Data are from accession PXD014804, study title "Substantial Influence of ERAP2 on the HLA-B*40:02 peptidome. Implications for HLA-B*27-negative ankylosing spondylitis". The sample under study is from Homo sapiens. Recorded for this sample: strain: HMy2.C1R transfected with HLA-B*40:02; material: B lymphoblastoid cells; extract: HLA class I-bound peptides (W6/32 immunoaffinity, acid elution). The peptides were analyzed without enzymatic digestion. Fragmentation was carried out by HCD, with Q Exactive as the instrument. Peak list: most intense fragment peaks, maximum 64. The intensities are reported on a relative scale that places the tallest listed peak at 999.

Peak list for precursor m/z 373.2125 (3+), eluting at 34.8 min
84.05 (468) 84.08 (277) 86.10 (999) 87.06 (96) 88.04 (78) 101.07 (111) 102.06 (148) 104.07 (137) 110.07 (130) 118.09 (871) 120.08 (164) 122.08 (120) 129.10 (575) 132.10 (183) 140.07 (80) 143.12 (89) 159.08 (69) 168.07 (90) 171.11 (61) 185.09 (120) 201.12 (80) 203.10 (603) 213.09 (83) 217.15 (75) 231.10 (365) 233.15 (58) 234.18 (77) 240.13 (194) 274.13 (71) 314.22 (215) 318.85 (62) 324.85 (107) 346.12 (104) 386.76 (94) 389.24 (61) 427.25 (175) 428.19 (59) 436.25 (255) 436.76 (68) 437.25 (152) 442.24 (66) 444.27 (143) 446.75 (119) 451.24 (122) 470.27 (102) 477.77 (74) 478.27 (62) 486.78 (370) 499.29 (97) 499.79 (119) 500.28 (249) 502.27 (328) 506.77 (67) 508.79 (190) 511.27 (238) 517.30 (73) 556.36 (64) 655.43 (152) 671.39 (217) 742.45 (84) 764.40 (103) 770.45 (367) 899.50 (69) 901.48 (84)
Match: TEDSKRIAVV - near certain
Precursor mass error: +1.6 ppm
Stretches of unproven order: S4-A8
What each peak is: imm. E-H2O = 84.05 | imm. K-NH3 = 84.08 | imm. L/I = 86.10 | imm. D = 88.04 | imm. E = 102.06 | y1 = 118.09 | a2 = 203.10 | b2-H2O = 213.09 | y2 = 217.15 | b2 = 231.10 | b3 = 346.12 | y7²⁺ = 386.76 | b8-H2O²⁺ = 442.24 | y8²⁺ = 444.27 | b8²⁺ = 451.24 | y9-H2O²⁺ = 499.79 | y9-NH3²⁺ = 500.28 | y9²⁺ = 508.79 | b8 = 901.48